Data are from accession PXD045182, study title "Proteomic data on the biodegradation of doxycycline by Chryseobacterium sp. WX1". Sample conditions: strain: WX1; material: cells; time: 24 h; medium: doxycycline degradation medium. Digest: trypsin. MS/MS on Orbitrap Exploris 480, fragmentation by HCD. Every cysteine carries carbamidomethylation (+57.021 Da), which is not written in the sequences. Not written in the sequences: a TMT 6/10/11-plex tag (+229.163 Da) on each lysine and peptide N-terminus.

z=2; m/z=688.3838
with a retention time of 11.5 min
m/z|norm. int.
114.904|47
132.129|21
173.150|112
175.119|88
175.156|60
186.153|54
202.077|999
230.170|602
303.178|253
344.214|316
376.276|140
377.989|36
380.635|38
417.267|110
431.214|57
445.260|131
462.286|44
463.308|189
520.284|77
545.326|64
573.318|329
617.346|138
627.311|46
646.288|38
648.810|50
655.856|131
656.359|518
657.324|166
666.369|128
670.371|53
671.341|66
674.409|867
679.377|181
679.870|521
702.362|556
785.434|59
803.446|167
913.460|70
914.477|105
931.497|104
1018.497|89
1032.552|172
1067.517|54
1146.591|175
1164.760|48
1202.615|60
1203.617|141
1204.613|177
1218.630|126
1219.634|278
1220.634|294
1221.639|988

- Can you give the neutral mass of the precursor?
  Mass (neutral) 1374.753 Da, computed as (m/z − 1.00728) × 2.

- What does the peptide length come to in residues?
  8 residues long.

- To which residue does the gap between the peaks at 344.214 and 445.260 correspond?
  Here the gap is 101.046, a match for threonine (T) with its residue mass of 101.048.

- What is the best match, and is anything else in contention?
  NTQEPNSK
ID confidence: high

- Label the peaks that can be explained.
  230.170 [intact tag], 344.214 [b(1)+], 376.276 [y(1)+], 417.267 [a(2)+], 445.260 [b(2)+], 463.308 [y(2)+], 545.326 [a(3)+], 573.318 [b(3)+], 674.409 [y(4)+], 679.377 [precursor-H2O++], 679.870 [precursor-NH3++], 702.362 [b(4)+], 785.434 [y(5)-H2O+], 803.446 [y(5)+], 913.460 [b(6)+], 914.477 [y(6)-NH3+], 931.497 [y(6)+], 1032.552 [y(7)+]

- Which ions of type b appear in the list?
  b1, b2, b3, b4 and b6.